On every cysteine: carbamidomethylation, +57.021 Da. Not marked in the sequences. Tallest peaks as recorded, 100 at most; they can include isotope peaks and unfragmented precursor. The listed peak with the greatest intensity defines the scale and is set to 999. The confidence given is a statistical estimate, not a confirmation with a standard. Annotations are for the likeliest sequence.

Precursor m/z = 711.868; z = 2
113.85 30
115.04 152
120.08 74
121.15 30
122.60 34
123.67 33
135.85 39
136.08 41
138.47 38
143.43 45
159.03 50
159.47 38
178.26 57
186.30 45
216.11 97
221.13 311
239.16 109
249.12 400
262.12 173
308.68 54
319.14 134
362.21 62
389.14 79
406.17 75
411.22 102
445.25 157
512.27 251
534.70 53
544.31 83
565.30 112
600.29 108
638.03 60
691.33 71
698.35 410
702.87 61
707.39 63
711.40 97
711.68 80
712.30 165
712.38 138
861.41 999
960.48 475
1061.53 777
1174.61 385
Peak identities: 411.22 = y3; 512.27 = y4; 698.35 = y5; 861.41 = y6; 960.48 = y7; 1061.53 = y8; 1174.61 = y9; 249.12 = b2; 362.21 = b3; 445.25 = b4-H2O; 544.31 = b5-H2O; 221.13 = a2; 702.87 = p-H2O++; 120.08 = imm. F; 136.08 = imm. Y
Top candidate: TFLTVYWTPER[Label:13C(6)15N(4)], probability 99%
Modifications: a heavy SILAC label on R11
Formula: C62[13C]6H97N11[15N]4O18
Calculated monoisotopic mass: 1421.7219 Da

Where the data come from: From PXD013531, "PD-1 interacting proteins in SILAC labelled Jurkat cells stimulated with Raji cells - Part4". This sample is of Homo sapiens origin. The study identifies proteins that interact with PD-1 in Jurkat T cells expressing Twin-Strep-tagged PD-1 after contact with SILAC heavy-labelled Raji B cells, expressing or lacking PD-L1, that present the superantigen SEE. Cells were analysed before stimulation and after 2 min of stimulation, in three independent replicates. The sample: strain: Jurkat T cells with heavy-labelled Raji B cells; material: PD-1-OST affinity-purified complexes from cell lysate; extract: Strep-Tactin affinity purification. Proteins were subjected to digestion with trypsin. Which instrument? Orbitrap Fusion Lumos. Processing: isotope clusters collapsed and converted to charge 1; other peaks left as measured.